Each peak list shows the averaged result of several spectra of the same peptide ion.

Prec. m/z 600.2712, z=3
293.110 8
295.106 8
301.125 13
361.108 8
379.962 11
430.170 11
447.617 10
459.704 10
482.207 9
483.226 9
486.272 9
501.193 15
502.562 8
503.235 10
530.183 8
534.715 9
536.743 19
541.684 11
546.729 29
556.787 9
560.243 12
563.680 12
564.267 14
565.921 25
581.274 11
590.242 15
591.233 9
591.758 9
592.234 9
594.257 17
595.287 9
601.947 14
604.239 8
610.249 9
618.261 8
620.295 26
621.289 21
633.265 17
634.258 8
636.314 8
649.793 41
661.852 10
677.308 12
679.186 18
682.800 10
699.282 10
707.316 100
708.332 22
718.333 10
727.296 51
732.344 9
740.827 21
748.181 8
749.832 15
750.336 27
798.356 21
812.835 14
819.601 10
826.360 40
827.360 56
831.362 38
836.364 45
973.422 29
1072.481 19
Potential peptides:
- HYEAPEVHESGSVSDR (confidence 0.99)
Mods: none | Formula: C75H111N23O29 | Theoretical neutral mass: 1797.7918 Da | Intensity explained: 59% | Bonds covered: 10 of 15
What each peak is:
- 707.316: y7
- 727.296: b6
- 836.364: y8
- 649.793: y12²⁺
- 826.360: b7
- 831.362: y15²⁺
- 546.729: b9²⁺
- 973.422: y9
- 750.336: y14²⁺ iso1
- 620.295: y6
- 708.332: y7 iso1
- 621.289: y6 iso1
- 740.827: y14-H2O²⁺
- 798.356: a7
- 536.743: y10²⁺
- 1072.481: y10
- 594.257: precursor-H2O³⁺
- 590.242: b10²⁺
- 501.193: b4
- 749.832: y14²⁺
- 812.835: b15²⁺
- 301.125: b2
- 430.170: b3
- 482.207: b8²⁺
- 293.110: internal YE

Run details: The origin of the sample is Zea mays. The technique used to fragment the peptides was CID.